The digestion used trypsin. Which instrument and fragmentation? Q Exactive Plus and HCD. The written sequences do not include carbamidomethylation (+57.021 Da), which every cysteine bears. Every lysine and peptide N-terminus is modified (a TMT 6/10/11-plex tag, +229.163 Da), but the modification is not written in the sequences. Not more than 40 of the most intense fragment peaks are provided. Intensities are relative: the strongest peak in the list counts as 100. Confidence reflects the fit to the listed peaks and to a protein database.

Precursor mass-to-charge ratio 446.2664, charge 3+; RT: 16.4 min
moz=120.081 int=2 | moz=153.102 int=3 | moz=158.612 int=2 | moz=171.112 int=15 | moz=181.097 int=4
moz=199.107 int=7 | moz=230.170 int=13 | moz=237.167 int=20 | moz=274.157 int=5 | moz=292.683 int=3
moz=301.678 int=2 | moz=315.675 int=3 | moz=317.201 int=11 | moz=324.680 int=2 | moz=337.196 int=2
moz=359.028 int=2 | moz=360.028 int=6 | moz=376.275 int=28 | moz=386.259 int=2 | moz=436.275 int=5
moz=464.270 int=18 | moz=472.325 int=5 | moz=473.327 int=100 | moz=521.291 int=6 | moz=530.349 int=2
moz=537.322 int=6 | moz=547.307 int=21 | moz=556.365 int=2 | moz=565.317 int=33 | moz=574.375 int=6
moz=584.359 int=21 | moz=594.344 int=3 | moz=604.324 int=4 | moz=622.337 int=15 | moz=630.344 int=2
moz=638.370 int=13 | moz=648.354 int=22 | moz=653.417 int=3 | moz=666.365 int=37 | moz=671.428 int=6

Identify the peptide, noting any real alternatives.
SFTTPTPK
Estimated confidence: secure
Other candidates: n/a

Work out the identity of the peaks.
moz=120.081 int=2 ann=F immonium | moz=153.102 int=3 ann=? | moz=158.612 int=2 ann=? | moz=171.112 int=15 ann=int(TP-CO) | moz=181.097 int=4 ann=int(TP-H2O)
moz=199.107 int=7 ann=int(TP) | moz=230.170 int=13 ann=intact tag | moz=237.167 int=20 ann=y2²⁺ | moz=274.157 int=5 ann=? | moz=292.683 int=3 ann=?
moz=301.678 int=2 ann=? | moz=315.675 int=3 ann=? | moz=317.201 int=11 ann=b1 | moz=324.680 int=2 ann=? | moz=337.196 int=2 ann=?
moz=359.028 int=2 ann=? | moz=360.028 int=6 ann=? | moz=376.275 int=28 ann=y1 | moz=386.259 int=2 ann=? | moz=436.275 int=5 ann=a2
moz=464.270 int=18 ann=b2 | moz=472.325 int=5 ann=? | moz=473.327 int=100 ann=y2 | moz=521.291 int=6 ann=? | moz=530.349 int=2 ann=?
moz=537.322 int=6 ann=a3 | moz=547.307 int=21 ann=b3-H2O | moz=556.365 int=2 ann=y3-H2O | moz=565.317 int=33 ann=b3 | moz=574.375 int=6 ann=y3
moz=584.359 int=21 ann=? | moz=594.344 int=3 ann=? | moz=604.324 int=4 ann=? | moz=622.337 int=15 ann=? | moz=630.344 int=2 ann=?
moz=638.370 int=13 ann=a4 | moz=648.354 int=22 ann=b4-H2O | moz=653.417 int=3 ann=y4-H2O | moz=666.365 int=37 ann=b4 | moz=671.428 int=6 ann=y4

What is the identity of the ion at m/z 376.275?
m/z: 376.275 | Ion: y1 | Description: the last residue (K), charge 1+

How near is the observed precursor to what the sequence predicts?
-2.3 ppm, based on a calculated m/z of 446.2674.